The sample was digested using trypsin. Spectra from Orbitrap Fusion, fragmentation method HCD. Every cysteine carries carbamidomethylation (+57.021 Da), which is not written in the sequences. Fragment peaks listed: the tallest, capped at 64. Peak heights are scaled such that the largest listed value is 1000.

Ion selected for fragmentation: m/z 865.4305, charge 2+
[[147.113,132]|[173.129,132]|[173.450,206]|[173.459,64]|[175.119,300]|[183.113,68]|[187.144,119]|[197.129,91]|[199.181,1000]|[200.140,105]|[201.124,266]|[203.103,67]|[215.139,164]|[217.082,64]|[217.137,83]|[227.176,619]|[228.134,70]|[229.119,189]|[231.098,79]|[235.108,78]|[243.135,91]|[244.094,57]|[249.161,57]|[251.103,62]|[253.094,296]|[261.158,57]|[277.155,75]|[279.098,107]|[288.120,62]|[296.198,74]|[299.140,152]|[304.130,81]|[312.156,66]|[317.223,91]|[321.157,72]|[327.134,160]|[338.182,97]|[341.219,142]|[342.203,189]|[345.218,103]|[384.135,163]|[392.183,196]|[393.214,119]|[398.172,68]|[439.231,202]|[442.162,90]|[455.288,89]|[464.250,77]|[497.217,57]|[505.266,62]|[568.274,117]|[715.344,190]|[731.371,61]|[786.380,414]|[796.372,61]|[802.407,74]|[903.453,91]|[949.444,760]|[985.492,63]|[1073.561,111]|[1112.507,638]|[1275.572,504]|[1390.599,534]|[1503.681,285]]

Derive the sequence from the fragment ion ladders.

Taking the precursor at m/z 865.4305 with its charge of 2+, we get a neutral mass of 1728.846 Da.

Start at 19.018 (water plus a proton) and follow the y series from the C-terminus:
y1 175.119: +156.101 = R
y2 338.182: +163.063 = Y
y3 439.231: +101.049 = T
y4 568.274: +129.043 = E
y5 715.344: +147.070 = F
y6 786.380: +71.036 = A
y7 949.444: +163.064 = Y
y8 1112.507: +163.063 = Y
y9 1275.572: +163.065 = Y
y10 1390.599: +115.027 = D
y11 1503.681: +113.082 = L/I
Whole peptide (MH+) minus the last y ion: 226.17 = possibly L/I + L/I

b fragments, read from the N-terminus, starting with one proton (1.007):
b2 227.176: +226.169 = possibly L/I + L/I
b4 455.288: +228.112 = possibly D + L/I, or E + V, or M + P

Partial sequence: [226.169]LDYYYAFETYR. Read L as L or I.

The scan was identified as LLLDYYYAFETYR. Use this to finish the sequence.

226.169 = LL (calculated 226.168)
The peptide's calculated mass is 1728.840 Da.

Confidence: 99%
Peaks accounted for: 175.12 [y1]; 338.18 [y2]; 439.23 [y3]; 568.27 [y4]; 715.34 [y5]; 786.38 [y6]; 949.44 [y7]; 1112.51 [y8]; 1275.57 [y9]; 1390.60 [y10]; 1503.68 [y11]; 227.18 [b2]; 455.29 [b4]; 321.16 [y2-NH3]; 199.18 [a2]; 201.12 [internal LD-CO]; 203.10 [internal ET-CO]; 229.12 [internal LD]; 231.10 [internal ET]; 235.11 [internal YA]; 251.10 [internal DY-CO]; 279.10 [internal DY]; 299.14 [internal YY-CO]; 327.13 [internal YY]; 342.20 [internal LLD]; 392.18 [internal LDY]; 398.17 [internal YYA]; 442.16 [internal DYY]; 505.27 [internal LLDY]